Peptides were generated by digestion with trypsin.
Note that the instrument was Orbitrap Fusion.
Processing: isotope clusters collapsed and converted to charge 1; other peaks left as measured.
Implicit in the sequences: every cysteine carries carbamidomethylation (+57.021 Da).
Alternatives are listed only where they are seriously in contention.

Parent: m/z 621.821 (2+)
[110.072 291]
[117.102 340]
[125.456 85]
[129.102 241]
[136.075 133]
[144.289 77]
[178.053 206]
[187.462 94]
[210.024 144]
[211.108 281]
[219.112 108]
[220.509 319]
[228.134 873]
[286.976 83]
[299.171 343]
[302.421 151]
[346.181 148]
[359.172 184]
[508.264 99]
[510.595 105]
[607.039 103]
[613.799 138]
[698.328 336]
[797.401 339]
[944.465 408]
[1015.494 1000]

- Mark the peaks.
  346.18,y3
698.33,y6
797.40,y7
944.47,y8
1015.49,y9
508.26,y9²⁺
228.13,b2
299.17,b3
211.11,b2-NH3
219.11,int(AF)
110.07,Imm-H

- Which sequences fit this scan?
  VQAFVSQHGNR
Confidence: secure, 99%

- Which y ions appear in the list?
  y3, y6, y7, y8 and y9.

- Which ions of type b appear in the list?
  b2 and b3.